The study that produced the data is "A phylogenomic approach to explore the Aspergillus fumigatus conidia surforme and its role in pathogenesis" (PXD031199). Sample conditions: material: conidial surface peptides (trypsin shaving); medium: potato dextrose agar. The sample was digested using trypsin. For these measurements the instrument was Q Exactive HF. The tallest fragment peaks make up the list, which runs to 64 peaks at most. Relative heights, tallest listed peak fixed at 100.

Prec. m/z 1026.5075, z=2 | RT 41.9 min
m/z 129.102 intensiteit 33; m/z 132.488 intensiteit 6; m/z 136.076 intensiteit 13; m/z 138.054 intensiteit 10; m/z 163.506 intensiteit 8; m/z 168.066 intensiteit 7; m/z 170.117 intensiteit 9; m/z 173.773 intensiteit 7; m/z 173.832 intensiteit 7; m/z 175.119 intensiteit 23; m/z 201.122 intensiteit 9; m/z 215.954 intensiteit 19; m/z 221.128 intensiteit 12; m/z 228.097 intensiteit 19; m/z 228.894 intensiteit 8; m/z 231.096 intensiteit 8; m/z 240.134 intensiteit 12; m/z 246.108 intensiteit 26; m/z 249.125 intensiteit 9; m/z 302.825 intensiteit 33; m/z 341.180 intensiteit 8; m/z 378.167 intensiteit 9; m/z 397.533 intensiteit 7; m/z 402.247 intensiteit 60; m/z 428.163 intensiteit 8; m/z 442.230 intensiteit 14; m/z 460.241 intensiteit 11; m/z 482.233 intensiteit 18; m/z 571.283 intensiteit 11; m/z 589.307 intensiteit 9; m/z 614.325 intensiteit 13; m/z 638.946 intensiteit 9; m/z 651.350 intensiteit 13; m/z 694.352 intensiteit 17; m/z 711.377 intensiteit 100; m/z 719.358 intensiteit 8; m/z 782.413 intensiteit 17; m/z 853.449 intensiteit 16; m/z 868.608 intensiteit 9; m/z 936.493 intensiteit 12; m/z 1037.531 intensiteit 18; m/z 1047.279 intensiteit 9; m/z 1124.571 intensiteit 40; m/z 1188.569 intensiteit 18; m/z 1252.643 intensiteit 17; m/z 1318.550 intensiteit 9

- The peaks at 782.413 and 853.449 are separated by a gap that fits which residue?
  Peak-to-peak difference 71.036; matches alanine (A), residue mass 71.037.

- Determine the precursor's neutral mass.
  From (m/z − 1.00728) × 2 we get 2051.000 Da.

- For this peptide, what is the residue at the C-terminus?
  Residue: arginine (R).

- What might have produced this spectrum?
  SGTLTFEKSTM[Oxidation]AAPPDNLR (99%)

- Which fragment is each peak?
  711.377  y6
402.247  y3
1124.571  y11-CH4SO
246.108  b3
175.119  y1
228.097  b3-H2O
1188.569  y11
1037.531  y10-CH4SO
694.352  y6-NH3
782.413  y7
853.449  y8
442.230  b5-H2O
614.325  y5
221.128  int TF-CO
936.493  y9-CH4SO
240.134  int AAP
460.241  b5
249.125  int TF
378.167  int TFE
341.180  b4-H2O

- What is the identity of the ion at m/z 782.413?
  m/z 782.413 is due to y7, that is, the last 7 residues (APPDNLR), charge 1+.

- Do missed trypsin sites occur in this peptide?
  1 missed: after K8.

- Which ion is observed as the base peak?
  The peak at m/z 711.377 is assigned to y6, which represents the last 6 residues (PPDNLR), charge 1+.